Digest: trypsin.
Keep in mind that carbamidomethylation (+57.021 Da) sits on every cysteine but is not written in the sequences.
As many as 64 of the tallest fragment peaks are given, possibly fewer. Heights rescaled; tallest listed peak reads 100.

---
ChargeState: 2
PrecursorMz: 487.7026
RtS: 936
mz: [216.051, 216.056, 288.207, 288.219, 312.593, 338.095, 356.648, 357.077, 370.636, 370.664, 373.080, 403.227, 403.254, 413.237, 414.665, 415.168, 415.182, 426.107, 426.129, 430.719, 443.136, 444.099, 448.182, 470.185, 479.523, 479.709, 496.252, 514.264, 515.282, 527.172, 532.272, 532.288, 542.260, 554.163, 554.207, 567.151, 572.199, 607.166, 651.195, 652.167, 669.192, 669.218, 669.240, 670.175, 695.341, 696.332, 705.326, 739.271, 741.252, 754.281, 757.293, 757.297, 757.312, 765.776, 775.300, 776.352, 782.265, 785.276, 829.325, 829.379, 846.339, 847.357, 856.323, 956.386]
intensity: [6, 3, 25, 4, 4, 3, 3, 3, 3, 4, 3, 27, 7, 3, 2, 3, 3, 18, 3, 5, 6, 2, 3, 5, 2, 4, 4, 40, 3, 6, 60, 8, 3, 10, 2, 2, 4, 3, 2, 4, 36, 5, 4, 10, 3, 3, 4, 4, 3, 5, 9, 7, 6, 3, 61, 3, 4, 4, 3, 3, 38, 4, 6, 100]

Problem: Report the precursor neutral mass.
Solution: 973.391 Da, calculated as (m/z − 1.00728) × 2.

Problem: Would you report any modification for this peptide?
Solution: Yes, the peptide carries phosphorylation on Y3.

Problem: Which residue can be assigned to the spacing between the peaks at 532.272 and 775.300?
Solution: Peak-to-peak difference 243.028; matches tyrosine (Y) with phosphorylation, residue mass 243.030.

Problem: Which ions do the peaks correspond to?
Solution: 288.21 = y2 +LR; 403.23 = y3 +D; 532.27 = y4 +E; 775.30 = y5 +Y[Phospho]; 846.34 = y6 +A; 443.14 = b3 +QAY[Phospho]; 514.26 = y4-H2O; 757.29 = y5-H2O; 829.33 = y6-NH3; 414.67 = y6-H2O^2; 415.17 = y6-NH3^2; 426.11 = b3-NH3; 554.16 = b4-H2O; 669.19 = b5-H2O; 670.18 = b5-NH3; 782.27 = b6-H2O; 373.08 = internal Y[Phospho]E

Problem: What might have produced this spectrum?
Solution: QAY[Phospho]EDLR
Certainty: 90%
Also possible: QAY[Phospho]EDIR (5%)
Mass alone cannot separate the I and L versions.

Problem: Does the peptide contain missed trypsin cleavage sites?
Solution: No missed sites.

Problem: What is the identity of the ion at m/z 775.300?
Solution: m/z 775.300 is identified as y5, representing the last 5 residues (YEDLR), charge 1+.

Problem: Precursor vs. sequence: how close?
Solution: Theoretical m/z 487.7026; mass error 0.0 ppm.

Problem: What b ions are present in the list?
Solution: b3.